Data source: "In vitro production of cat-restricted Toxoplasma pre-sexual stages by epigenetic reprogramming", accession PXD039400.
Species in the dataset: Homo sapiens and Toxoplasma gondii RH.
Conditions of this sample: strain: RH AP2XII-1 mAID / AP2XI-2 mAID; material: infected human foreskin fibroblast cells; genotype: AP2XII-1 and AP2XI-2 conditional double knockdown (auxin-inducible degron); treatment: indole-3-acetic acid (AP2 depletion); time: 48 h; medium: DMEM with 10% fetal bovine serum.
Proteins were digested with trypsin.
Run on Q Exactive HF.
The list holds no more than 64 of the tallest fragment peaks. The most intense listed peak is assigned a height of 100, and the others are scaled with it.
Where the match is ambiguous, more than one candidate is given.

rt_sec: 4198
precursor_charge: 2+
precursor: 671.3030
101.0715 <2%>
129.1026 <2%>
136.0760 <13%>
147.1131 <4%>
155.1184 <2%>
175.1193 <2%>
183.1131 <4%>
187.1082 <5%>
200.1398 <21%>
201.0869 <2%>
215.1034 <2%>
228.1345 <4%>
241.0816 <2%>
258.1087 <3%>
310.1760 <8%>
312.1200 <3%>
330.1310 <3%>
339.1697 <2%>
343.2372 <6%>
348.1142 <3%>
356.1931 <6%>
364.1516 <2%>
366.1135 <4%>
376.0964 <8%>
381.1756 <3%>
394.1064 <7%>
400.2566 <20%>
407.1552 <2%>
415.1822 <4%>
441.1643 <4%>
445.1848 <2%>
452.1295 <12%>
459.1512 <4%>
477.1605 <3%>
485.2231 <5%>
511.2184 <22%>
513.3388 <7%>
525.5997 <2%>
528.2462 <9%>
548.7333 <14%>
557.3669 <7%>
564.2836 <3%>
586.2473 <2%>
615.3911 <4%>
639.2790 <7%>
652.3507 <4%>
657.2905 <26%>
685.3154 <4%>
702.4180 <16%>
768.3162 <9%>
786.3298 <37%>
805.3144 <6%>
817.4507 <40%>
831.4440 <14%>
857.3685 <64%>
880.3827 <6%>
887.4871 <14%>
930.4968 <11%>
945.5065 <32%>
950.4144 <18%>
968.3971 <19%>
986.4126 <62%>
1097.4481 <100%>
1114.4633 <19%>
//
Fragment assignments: y1 +K (147.1131) | y2 +Y (310.1760) | y3 +W(diox) (528.2462) | y4 +E (657.2905) | y5 +E (786.3298) | y6 +A (857.3685) | y7 +E (986.4126) | y8 +Q (1114.4633) | b2 +NL (228.1345) | b3 +Q (356.1931) | b6 +EAE (685.3154) | y1-18 (129.1026) | y3-17 (511.2184) | y4-18 (639.2790) | y5-18 (768.3162) | y7-18 (968.3971) | y8-17 (1097.4481) | y8-18^2 (548.7333) | b3-17 (339.1697) | a2 (200.1398) | int(EA) (201.0869) | int(QE) (258.1087) | int(EAE-18) (312.1200) | int(EAE) (330.1310) | int(EEW(diox)-18) (459.1512) | int(EEW(diox)) (477.1605) | immonium Q (101.0715) | immonium Y (136.0760)
Shortlist:
  NLQEAEEW(diox)YK | 90%
Modifications: dioxidation on W8
Mass error: +2.2 ppm
Measured neutral mass: 1340.591 Da
Order not shown by the fragments: N1-L2